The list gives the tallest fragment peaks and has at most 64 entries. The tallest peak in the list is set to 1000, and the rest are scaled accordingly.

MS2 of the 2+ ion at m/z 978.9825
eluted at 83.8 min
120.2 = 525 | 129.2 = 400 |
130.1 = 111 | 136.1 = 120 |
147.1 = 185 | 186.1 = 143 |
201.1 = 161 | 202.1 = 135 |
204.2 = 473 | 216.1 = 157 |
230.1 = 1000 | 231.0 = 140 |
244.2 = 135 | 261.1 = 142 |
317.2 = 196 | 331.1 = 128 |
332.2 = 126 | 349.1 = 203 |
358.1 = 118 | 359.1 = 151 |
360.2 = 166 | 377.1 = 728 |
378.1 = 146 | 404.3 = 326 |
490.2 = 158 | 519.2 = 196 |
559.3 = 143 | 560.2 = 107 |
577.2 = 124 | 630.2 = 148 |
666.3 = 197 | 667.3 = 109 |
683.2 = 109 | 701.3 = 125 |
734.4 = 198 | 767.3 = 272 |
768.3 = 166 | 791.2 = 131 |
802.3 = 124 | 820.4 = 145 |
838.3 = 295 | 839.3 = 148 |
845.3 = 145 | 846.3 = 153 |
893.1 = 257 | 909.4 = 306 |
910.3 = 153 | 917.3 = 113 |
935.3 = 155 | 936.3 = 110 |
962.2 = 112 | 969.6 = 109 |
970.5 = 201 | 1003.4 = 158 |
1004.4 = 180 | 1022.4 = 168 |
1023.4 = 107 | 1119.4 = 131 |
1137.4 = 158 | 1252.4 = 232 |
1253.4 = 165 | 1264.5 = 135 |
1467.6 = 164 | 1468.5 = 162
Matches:
1. (cam)-DGFISKDDLAATFDSLGK (prob. 0.70)
2. D(cam)GFISKDDLAATFDSLGK (prob. 0.20)
From protein: EF-hand domain-containing protein (A0A913WPM8)
Location: 48-65
Taxon: Exaiptasia diaphana
Matched peaks, taking the likeliest candidate:
230.1 b2
377.1 b3
120.2 imm. F
204.2 y2
129.2 y1-H2O
404.3 y4
909.4 y9
838.3 y8
767.3 y7
893.1 y17^2
1252.4 y12
349.1 a3
734.4 y14^2
666.3 y6
317.2 y3
519.2 y5
147.1 y1
1022.4 y10
768.3 y7+i
1253.4 y12+i
1467.6 y14
1468.5 y14+i
490.2 b4
1137.4 y11
935.3 b8
910.3 y9+i
359.1 b3-H2O
839.3 y8+i
378.1 b3+i
820.4 b7
186.1 y2-H2O
559.3 b5-H2O
1119.4 b10
577.2 b5
802.3 b7-H2O
917.3 b8-H2O
936.3 b8+i
667.3 y6+i
1023.4 y10+i

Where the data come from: Organism(s): Exaiptasia diaphana. The sample: material: host tissue fraction (symbionts removed). The digest was prepared with trypsin. The fragmentation method was HCD, and the measurements were made on Orbitrap Fusion Lumos. Fragment m/z values are accurate only to about 0.5.